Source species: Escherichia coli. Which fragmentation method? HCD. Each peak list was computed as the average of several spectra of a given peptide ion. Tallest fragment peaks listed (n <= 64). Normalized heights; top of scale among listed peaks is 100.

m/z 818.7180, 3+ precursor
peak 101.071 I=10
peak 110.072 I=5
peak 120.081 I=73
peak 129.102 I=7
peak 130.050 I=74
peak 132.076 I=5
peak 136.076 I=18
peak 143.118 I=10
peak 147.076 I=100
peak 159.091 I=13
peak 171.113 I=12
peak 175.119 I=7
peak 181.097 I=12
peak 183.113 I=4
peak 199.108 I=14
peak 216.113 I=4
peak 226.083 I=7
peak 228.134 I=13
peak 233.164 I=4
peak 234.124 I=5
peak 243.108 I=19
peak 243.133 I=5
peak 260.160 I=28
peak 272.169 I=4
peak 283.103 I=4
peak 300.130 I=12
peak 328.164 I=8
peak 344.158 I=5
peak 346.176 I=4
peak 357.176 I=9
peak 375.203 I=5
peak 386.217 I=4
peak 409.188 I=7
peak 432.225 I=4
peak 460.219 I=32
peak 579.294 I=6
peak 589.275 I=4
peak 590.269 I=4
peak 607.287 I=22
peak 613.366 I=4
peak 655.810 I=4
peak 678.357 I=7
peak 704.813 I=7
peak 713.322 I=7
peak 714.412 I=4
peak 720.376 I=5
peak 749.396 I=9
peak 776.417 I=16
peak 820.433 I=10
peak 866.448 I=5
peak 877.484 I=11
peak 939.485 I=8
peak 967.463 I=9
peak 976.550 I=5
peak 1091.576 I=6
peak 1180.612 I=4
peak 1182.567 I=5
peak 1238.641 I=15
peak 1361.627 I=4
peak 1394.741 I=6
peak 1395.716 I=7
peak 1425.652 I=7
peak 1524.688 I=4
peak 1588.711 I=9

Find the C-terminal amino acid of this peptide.
Glutamine, i.e. Q.

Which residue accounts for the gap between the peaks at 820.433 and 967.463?
The two peaks differ by 147.030; this matches methionine (M) with oxidation, residue mass 147.035.

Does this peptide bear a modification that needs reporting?
Yes, it has oxidation on M9.

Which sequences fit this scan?
INELAHAAM[Oxidation]TNQDYPTFNFLQ
Match confidence: 0.99
Other contenders: n/a

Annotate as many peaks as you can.
101.07 imm(Q)
110.07 imm(H)
120.08 imm(F)
130.05 y(1)-NH3+
136.08 imm(Y)
147.08 y(1)+
171.11 internal PT-CO
181.10 internal PT-H2O
199.11 internal PT
228.13 b(2)+
243.11 internal NQ
243.13 y(2)-NH3+
260.16 y(2)+
328.16 internal PTF-H2O
344.16 internal TNQ
346.18 internal PTF
357.18 b(3)+
375.20 b(7)++
409.19 internal FNF
460.22 internal PTFN
607.29 internal PTFNF
655.81 b(12)++
678.36 b(6)+
704.81 b(13)-NH3++
713.32 b(13)++
720.38 internal PTFNFL
749.40 b(7)+
820.43 b(8)+
866.45 y(7)+
939.49 a(9)+
967.46 b(9)+
1182.57 b(11)+
1361.63 b(13)-CH4SO+
1425.65 b(13)+
1588.71 b(14)+